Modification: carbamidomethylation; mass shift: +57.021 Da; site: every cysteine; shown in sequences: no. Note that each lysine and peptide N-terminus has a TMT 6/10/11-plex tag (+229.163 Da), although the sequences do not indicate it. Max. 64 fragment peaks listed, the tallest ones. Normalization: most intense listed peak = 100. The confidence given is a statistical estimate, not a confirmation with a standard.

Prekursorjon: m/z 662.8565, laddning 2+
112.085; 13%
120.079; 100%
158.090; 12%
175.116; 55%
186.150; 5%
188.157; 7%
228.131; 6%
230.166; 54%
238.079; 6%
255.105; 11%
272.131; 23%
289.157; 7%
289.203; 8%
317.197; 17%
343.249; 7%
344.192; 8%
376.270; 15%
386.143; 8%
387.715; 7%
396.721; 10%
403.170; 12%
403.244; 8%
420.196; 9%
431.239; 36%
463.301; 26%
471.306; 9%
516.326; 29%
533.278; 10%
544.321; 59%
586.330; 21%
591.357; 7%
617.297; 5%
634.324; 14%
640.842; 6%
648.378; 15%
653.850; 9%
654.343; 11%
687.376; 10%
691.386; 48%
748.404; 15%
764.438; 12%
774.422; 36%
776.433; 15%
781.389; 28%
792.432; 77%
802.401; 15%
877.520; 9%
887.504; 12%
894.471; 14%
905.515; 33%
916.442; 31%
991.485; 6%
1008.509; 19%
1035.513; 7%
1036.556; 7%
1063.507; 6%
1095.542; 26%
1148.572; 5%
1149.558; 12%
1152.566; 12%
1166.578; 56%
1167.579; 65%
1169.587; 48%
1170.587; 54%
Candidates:
* SNIFTLMNR: 0.99
Calculated mass: 1323.7172 Da
Precursor mass error: -14.1 ppm
Share of listed intensity explained: 59%
Backbone bonds with an ion: 8 of 8
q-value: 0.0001
Protein's organism: Mus musculus
Order not shown by the fragments: none
Peaks accounted for: 175.116 = y1 | 289.157 = y2 | 420.196 = y3 | 533.278 = y4 | 634.324 = y5 | 781.389 = y6 | 894.471 = y7 | 1008.509 = y8 | 317.197 = b1 | 431.239 = b2 | 544.321 = b3 | 691.386 = b4 | 792.432 = b5 | 905.515 = b6 | 1036.556 = b7 | 158.090 = y1-NH3 | 272.131 = y2-NH3 | 403.170 = y3-NH3 | 617.297 = y5-NH3 | 991.485 = y8-NH3 | 774.422 = b5-H2O | 887.504 = b6-H2O | 289.203 = a1 | 403.244 = a2 | 516.326 = a3 | 764.438 = a5 | 877.520 = a6 | 653.850 = p-H2O++ | 654.343 = p-NH3++ | 228.131 = internal NI | 112.085 = Imm-R-NH3 | 120.079 = Imm-F | 230.166 = cleaved tag

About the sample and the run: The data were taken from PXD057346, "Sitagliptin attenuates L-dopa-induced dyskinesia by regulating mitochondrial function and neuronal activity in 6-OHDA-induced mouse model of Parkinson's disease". The material is from Mus musculus. Experimental condition: run type: fraction series; material: striatum; mixed conditions: vehicle + L-dopa and sitagliptin + L-dopa; fraction: fraction 01. The proteins were cleaved with trypsin. MS2 spectra: HCD, acquired on Orbitrap Exploris 240.